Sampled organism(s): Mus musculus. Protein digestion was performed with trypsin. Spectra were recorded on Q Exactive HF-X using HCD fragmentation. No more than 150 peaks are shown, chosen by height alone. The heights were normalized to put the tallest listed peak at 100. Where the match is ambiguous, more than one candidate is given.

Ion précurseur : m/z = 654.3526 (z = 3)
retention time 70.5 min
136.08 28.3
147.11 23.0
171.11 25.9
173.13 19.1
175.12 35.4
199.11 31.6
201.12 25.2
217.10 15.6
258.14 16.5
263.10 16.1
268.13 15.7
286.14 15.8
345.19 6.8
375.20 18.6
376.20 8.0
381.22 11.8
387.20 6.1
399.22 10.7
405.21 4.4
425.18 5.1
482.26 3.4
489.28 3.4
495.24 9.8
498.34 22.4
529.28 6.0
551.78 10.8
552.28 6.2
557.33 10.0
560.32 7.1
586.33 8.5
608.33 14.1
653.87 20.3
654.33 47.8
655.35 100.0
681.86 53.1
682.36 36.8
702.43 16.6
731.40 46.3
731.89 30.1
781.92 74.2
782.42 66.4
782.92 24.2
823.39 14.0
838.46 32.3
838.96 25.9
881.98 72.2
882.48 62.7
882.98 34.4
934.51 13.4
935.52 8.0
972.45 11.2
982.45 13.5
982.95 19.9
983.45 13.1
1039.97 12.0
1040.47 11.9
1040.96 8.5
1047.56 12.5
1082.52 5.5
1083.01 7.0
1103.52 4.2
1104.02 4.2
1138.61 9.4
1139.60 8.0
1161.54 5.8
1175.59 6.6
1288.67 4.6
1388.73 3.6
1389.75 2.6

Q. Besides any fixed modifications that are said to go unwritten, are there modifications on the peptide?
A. No reportable modification.

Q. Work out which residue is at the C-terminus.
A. Arginine [R].

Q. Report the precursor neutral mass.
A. A neutral mass of 1960.036 Da follows from (m/z − 1.00728) × 3.

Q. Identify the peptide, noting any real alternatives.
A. TPSLTVFLLGQSARDAER (confidence 99%)

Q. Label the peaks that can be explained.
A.
y14^2 781.92
y16^2 881.98
y14^2 M+1 782.42
y16^2 M+1 882.48
y12^2 681.86
y13^2 731.40
y12^2 M+1 682.36
y1 175.12
y16^2 M+2 882.98
y15^2 838.46
b2 199.11
y13^2 M+1 731.89
a2 171.11
y15^2 M+1 838.96
internal SL 201.12
y14^2 M+2 782.92
internal SL-CO 173.13
y3 375.20
a3 258.14
b3 286.14
b3-H2O 268.13
y11^2 608.33
b4-H2O 381.22
y9-NH3 972.45
y10^2 551.78
b4 399.22
y9^2 495.24
y10^2 M+1 552.28
b5-H2O 482.26

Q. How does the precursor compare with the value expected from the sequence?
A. With a calculated m/z of 654.3532, the error comes to -0.9 ppm.